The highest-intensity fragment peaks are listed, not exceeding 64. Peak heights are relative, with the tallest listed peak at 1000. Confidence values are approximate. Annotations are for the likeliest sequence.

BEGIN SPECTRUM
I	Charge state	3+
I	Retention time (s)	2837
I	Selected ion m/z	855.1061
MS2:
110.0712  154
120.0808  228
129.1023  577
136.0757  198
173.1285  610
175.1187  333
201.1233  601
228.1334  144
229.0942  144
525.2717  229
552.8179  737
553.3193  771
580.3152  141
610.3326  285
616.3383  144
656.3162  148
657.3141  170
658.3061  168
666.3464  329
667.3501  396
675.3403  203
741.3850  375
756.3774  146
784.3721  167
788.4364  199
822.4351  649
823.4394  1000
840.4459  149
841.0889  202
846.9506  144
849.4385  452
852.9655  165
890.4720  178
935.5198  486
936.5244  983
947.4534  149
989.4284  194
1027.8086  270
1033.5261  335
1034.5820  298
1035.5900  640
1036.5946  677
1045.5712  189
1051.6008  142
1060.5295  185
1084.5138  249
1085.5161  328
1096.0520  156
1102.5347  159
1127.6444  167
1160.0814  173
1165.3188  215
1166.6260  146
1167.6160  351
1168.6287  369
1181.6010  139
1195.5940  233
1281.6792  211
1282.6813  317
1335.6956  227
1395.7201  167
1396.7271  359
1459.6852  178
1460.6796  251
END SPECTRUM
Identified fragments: 175.1187 is y1 | 552.8179 is y9++ | 610.3326 is y10++ | 989.4284 is b8 | 1102.5347 is b9 | 1459.6852 is b12 | 666.3464 is y11-NH3++ | 1084.5138 is b9-H2O | 849.4385 is precursor-NH3+++ | 136.0757 is immonium Y | 553.3193 is y9++ isotope | 1085.5161 is b9-H2O isotope | 1460.6796 is b12 isotope
Sequence: VNERTMEELLEDYNRLIAQAR
Reliability: high
Chemical formula: C108H179N33O37S; Intensity explained: 23%; Cleavages seen: 5 of 20; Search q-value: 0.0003; From protein: Dihydrolipoamide acetyltransferase component of pyruvate dehydrogenase complex (Amuc_0885, B2UQI3); Position in protein: 308-328; Protein's organism: Akkermansia muciniphila; Observed mass: 2562.296 Da

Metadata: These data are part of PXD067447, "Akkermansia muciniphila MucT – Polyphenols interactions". The sample originates from Akkermansia muciniphila ATCC BAA-835. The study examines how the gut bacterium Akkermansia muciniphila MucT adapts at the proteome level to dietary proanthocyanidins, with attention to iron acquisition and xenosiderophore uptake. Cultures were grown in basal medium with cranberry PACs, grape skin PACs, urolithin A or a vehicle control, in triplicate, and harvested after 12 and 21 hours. The sample: strain: MucT (ATCC BAA-835); material: cells; medium: basal medium; treatment: vehicle control; time: 12 h. The digest was prepared with trypsin. The measurements used Orbitrap Exploris 480 as the mass spectrometer and HCD for fragmentation.